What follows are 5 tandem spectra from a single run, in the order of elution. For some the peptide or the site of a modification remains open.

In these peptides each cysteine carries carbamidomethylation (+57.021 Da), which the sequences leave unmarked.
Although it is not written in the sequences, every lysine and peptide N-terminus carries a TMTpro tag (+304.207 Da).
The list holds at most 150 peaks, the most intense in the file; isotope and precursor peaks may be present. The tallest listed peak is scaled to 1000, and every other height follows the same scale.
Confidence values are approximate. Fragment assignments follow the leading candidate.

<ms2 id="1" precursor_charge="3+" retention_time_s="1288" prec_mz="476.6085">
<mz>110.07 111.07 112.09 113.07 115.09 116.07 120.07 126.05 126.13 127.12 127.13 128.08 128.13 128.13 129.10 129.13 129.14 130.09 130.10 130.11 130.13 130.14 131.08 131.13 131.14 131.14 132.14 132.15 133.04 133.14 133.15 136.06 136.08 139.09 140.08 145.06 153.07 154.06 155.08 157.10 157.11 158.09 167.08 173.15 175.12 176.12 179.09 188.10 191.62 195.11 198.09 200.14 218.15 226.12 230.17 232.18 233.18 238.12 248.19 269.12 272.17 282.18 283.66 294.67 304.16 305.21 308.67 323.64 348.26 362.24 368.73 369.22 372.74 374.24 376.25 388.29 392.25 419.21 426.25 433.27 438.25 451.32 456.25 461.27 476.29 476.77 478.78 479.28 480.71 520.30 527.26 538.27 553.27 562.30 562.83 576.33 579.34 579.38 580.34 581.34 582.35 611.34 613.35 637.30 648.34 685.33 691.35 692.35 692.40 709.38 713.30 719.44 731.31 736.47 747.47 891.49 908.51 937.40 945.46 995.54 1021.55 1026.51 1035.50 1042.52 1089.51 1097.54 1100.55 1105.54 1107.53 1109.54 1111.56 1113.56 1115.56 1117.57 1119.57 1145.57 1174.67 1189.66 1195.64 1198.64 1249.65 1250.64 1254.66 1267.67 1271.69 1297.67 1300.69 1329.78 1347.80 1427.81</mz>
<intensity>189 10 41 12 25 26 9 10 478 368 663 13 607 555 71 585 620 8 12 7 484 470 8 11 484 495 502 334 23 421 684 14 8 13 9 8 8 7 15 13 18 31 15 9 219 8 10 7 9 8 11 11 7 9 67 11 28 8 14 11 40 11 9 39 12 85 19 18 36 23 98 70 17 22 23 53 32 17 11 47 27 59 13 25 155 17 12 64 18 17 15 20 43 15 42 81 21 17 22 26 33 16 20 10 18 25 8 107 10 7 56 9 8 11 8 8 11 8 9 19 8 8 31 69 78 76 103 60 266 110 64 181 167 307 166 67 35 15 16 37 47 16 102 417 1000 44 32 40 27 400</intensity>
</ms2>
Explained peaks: 175.12 y1; 304.16 y2; 736.47 y3; 368.73 y3++; 426.25 y4++; 908.51 y5; 995.54 y6; 362.24 b1; 433.27 b2; 520.30 b3; 692.35 b5; 562.83 b6++; 157.11 y1-H2O; 158.09 y1-NH3; 719.44 y3-NH3; 891.49 y5-NH3; 1427.81 prec; 112.09 Imm-R-NH3; 305.21 tag ion; 126.13 tag reporter; 127.12 tag reporter; 127.13 tag reporter; 128.13 tag reporter; 128.13 tag reporter; 129.13 tag reporter; 129.14 tag reporter; 130.13 tag reporter; 130.14 tag reporter; 131.13 tag reporter; 131.14 tag reporter; 131.14 tag reporter; 132.14 tag reporter; 132.15 tag reporter; 133.14 tag reporter; 133.15 tag reporter; 176.12 y1 iso1
Candidate: GASGDKER (90%)
Backbone bonds with an ion: 7 of 7
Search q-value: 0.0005

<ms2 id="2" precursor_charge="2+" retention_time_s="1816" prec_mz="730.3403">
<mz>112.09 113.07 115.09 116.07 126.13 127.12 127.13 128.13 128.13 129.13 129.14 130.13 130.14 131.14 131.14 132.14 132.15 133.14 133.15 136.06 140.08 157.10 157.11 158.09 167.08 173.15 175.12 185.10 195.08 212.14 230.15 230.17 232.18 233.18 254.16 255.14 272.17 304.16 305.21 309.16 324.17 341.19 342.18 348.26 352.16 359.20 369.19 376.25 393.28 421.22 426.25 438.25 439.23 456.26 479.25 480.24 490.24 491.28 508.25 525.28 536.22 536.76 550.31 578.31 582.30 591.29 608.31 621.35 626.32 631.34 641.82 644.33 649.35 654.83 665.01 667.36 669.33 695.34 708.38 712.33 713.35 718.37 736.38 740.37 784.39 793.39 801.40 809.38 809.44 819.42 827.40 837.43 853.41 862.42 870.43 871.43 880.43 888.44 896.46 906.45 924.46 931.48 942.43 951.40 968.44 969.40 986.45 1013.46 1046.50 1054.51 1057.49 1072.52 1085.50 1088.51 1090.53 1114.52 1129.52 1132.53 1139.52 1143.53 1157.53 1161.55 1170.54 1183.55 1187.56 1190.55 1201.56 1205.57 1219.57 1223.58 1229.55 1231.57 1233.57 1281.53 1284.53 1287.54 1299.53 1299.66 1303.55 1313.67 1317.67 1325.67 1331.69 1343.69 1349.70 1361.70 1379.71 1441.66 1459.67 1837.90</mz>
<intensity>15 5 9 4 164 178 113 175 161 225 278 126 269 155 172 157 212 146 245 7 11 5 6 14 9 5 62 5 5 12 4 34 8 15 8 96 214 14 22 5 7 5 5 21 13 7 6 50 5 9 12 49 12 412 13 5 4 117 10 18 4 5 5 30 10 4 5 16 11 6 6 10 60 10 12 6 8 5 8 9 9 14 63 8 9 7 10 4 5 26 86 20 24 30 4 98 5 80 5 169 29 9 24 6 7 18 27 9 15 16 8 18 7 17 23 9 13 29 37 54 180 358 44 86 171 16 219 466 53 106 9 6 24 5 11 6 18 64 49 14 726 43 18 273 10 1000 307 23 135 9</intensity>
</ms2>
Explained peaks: 175.12 y1; 272.17 y2; 359.20 y3; 456.26 y4; 969.40 y9; 376.25 b1; 491.28 b2; 578.31 b3; 649.35 b4; 736.38 b5; 837.43 b6; 157.11 y1-H2O; 158.09 y1-NH3; 254.16 y2-H2O; 255.14 y2-NH3; 341.19 y3-H2O; 342.18 y3-NH3; 438.25 y4-H2O; 439.23 y4-NH3; 525.28 y5-H3PO4; 626.32 y6-H3PO4; 713.35 y7-H3PO4; 784.39 y8-H3PO4; 871.43 y9-H3PO4; 951.40 y9-H2O; 986.45 y10-H3PO4; 631.34 b4-H2O; 718.37 b5-H2O; 819.42 b6-H2O; 906.45 b7-H3PO4; 1090.53 b9-H3PO4; 348.26 a1; 550.31 a3; 621.35 a4; 708.38 a5; 809.44 a6; 1459.67 prec; 112.09 Imm-R-NH3; 305.21 tag ion; 126.13 tag reporter; 127.12 tag reporter; 127.13 tag reporter; 128.13 tag reporter; 128.13 tag reporter; 129.13 tag reporter; 129.14 tag reporter; 130.13 tag reporter; 130.14 tag reporter; 131.14 tag reporter; 131.14 tag reporter; 132.14 tag reporter; 132.15 tag reporter; 133.14 tag reporter; 133.15 tag reporter
Candidate: ADSASTS[Phospho]PSPR (95%)
Backbone bonds with an ion: 10 of 10

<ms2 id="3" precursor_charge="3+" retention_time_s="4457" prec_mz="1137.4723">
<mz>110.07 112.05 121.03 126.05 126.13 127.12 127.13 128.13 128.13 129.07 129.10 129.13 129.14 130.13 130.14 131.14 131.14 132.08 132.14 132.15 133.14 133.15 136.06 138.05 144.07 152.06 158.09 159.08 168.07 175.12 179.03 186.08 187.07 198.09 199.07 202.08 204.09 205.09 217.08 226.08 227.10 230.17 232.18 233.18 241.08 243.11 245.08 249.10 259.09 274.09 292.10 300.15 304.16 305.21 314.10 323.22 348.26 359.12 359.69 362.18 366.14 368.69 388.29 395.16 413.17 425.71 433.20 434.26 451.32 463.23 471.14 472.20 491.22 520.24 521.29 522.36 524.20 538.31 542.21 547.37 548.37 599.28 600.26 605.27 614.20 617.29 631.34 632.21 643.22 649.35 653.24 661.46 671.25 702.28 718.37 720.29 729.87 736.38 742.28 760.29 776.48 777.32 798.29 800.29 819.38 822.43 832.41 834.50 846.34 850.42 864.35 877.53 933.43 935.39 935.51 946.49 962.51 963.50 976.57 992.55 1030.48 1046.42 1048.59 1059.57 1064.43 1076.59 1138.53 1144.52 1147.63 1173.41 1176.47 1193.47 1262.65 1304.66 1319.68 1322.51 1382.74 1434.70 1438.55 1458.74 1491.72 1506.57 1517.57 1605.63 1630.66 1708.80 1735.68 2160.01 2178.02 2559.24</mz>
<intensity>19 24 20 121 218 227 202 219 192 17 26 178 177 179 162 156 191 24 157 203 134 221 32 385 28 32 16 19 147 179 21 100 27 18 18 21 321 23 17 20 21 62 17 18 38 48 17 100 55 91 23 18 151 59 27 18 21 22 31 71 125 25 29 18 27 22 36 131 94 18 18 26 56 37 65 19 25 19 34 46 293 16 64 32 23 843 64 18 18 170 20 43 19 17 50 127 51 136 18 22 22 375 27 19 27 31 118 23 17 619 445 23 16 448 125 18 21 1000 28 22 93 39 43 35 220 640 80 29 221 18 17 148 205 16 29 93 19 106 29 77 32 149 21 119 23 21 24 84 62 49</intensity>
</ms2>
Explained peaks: 175.12 y1; 304.16 y2; 433.20 y3; 520.24 y4; 617.29 y5; 777.32 y6; 864.35 y7; 935.39 y8; 1064.43 y9; 1193.47 y10; 1322.51 y11; 434.26 b1; 521.29 b2; 649.35 b3; 736.38 b4; 850.42 b5; 963.50 b6; 1076.59 b7; 1147.63 b8; 1262.65 b9; 1319.68 b10; 1434.70 b11; 1491.72 b12; 158.09 y1-NH3; 599.28 y5-H2O; 600.26 y5-NH3; 760.29 y6-NH3; 846.34 y7-H2O; 1046.42 y9-H2O; 653.24 y11-NH3++; 1506.57 y13-H3PO4; 1605.63 y14-H3PO4; 631.34 b3-H2O; 718.37 b4-H2O; 832.41 b5-H2O; 1059.57 b7-NH3; 822.43 a5; 935.51 a6; 1048.59 a7; 159.08 int. AS; 187.07 int. AD; 199.07 int. SE-H2O; 202.08 int. SN; 217.08 int. SE; 241.08 int. EE-H2O; 245.08 int. DE; 259.09 int. EE; 300.15 int. IAD; 359.12 int. ADGD; 305.21 tag ion; 126.13 tag reporter; 127.12 tag reporter; 127.13 tag reporter; 128.13 tag reporter; 128.13 tag reporter; 129.13 tag reporter; 129.14 tag reporter; 130.13 tag reporter; 130.14 tag reporter; 131.14 tag reporter; 131.14 tag reporter; 132.14 tag reporter; 132.15 tag reporter; 133.14 tag reporter; 133.15 tag reporter
Candidate: ESQSNLIADGDGSEVS[Phospho]DEEEASCPSEER (98%)
Backbone bonds with an ion: 23 of 27

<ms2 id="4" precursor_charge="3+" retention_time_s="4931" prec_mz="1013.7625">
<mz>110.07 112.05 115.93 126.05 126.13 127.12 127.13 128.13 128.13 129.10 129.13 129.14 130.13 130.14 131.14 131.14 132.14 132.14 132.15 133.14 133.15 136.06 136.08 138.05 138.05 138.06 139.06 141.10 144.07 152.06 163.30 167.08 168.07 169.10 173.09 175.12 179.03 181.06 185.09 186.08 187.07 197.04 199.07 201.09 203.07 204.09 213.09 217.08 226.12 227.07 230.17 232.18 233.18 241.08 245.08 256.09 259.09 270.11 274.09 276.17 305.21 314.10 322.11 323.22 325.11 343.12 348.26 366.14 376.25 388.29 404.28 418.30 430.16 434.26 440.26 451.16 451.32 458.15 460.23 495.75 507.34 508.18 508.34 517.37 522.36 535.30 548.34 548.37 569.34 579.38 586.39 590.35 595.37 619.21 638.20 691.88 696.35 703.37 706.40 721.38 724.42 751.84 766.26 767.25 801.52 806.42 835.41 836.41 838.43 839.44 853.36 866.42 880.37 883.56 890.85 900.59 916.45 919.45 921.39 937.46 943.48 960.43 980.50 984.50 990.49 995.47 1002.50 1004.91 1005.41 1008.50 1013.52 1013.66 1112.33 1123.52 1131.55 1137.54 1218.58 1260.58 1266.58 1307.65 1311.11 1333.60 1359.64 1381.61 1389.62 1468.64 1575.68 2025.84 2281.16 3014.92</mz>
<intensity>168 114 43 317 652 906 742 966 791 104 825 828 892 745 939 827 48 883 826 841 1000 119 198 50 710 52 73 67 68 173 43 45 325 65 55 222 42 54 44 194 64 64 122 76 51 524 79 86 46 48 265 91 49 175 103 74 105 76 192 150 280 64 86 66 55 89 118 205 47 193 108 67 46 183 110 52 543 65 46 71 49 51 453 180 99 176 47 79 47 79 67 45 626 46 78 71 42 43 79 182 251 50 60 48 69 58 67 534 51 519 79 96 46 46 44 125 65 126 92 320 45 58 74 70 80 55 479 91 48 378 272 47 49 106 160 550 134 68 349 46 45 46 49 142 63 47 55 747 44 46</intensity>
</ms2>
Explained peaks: 451.32 y1; 508.34 y2; 595.37 y3; 724.42 y4; 839.44 y5; 1002.50 y6; 1131.55 y7; 1218.58 y8; 1333.60 y9; 434.26 b1; 535.30 b2; 721.38 b3; 836.41 b4; 937.46 b5; 1008.50 b6; 1137.54 b7; 1266.58 b8; 1381.61 b9; 706.40 y4-H2O; 984.50 y6-H2O; 703.37 b3-H2O; 919.45 b5-H2O; 990.49 b6-H2O; 980.50 a6; 173.09 int. TA; 199.07 int. DT-H2O; 201.09 int. AE; 203.07 int. DS; 217.08 int. DT; 227.07 int. ED-H2O; 241.08 int. EE-H2O; 245.08 int. ED; 259.09 int. EE; 136.08 Imm-Y; 305.21 tag ion; 126.13 tag reporter; 127.12 tag reporter; 127.13 tag reporter; 128.13 tag reporter; 128.13 tag reporter; 129.13 tag reporter; 129.14 tag reporter; 130.13 tag reporter; 130.14 tag reporter; 131.14 tag reporter; 131.14 tag reporter; 132.14 tag reporter; 132.14 tag reporter; 132.15 tag reporter; 133.14 tag reporter; 133.15 tag reporter
Candidate: ETWDTAEEDS[Phospho]GTDSEYDESGK (50%); or ETWDTAEEDSGT[Phospho]DSEYDESGK (45%)

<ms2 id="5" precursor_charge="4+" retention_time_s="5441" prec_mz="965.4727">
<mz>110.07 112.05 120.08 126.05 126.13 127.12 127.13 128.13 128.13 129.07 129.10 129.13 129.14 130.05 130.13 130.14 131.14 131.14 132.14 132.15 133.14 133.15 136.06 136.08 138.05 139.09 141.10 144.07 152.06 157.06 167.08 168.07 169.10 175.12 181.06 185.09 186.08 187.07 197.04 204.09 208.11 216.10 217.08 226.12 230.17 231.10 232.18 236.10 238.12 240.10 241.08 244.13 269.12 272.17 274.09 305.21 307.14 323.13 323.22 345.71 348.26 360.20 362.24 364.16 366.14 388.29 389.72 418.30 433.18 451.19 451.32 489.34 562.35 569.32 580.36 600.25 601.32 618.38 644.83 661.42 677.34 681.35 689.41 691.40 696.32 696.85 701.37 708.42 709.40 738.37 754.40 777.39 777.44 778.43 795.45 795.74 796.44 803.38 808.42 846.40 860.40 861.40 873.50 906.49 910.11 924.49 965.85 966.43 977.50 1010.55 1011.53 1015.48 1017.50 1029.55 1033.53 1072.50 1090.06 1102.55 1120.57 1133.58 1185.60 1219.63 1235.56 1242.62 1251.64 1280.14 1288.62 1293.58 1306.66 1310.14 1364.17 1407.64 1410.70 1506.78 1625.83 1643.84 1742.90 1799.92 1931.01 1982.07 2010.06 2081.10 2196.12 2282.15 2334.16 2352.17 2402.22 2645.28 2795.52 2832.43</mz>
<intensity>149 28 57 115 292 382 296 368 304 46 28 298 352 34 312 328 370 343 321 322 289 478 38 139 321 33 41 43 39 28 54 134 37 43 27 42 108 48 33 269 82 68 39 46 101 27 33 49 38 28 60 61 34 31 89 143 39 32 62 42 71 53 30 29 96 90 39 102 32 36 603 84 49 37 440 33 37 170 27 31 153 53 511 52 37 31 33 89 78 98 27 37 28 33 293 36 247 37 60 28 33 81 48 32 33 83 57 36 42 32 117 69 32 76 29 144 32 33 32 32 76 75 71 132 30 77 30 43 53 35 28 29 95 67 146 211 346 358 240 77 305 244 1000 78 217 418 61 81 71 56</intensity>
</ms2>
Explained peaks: 451.32 y1; 580.36 y2; 708.42 y3; 795.45 y4; 418.30 b1; 489.34 b2; 618.38 b3; 689.41 b4; 873.50 b6; 1033.53 b7; 1120.57 b8; 1219.63 b9; 1306.66 b10; 1506.78 b12; 1643.84 b13; 1742.90 b14; 1799.92 b15; 2010.06 b17; 2081.10 b18; 2196.12 b19; 1185.60 b21++; 562.35 y2-H2O; 691.40 y3-NH3; 345.71 y3-H2O++; 777.44 y4-H2O; 778.43 y4-NH3; 389.72 y4-NH3++; 906.49 y5-NH3; 1072.50 y6-H2O; 1102.55 b8-H2O; 1625.83 b13-H2O; 2352.17 b21-H2O; 661.42 a4; 1982.07 a17; 129.07 int. AG; 141.10 int. AP-CO; 167.08 int. PS-H2O; 169.10 int. AP; 185.09 int. PS; 187.07 int. AD; 216.10 int. QS; 226.12 int. PAG; 110.07 Imm-H; 305.21 tag ion; 126.13 tag reporter; 127.12 tag reporter; 127.13 tag reporter; 128.13 tag reporter; 128.13 tag reporter; 129.13 tag reporter; 129.14 tag reporter; 130.13 tag reporter; 130.14 tag reporter; 131.14 tag reporter; 131.14 tag reporter; 132.14 tag reporter; 132.15 tag reporter; 133.14 tag reporter; 133.15 tag reporter
Candidate: LAEAPSCSVSISHVGPIADSSPAGSSS[Phospho]QSQEK (30%); or LAEAPSCSVSISHVGPIADSSPAGSS[Phospho]SQSQEK (30%); or LAEAPSCSVSISHVGPIADSSPAGS[Phospho]SSQSQEK (20%); or LAEAPSCSVSISHVGPIADSS[Phospho]PAGSSSQSQEK (10%)

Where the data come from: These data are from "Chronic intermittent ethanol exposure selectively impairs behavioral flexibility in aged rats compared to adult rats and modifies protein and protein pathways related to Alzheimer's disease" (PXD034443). Species sampled: Rattus norvegicus. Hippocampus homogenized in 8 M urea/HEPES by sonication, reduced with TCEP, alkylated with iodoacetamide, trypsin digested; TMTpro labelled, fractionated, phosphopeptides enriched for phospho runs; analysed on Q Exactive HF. Sample details: material: hippocampus; time: aged (70 weeks old at start); extract: phosphopeptide enrichment; tmt mix: ethanol gavage and water gavage rats; fraction: 11. Enzyme used for proteolysis: trypsin. The experiment used Q Exactive HF as its mass spectrometer.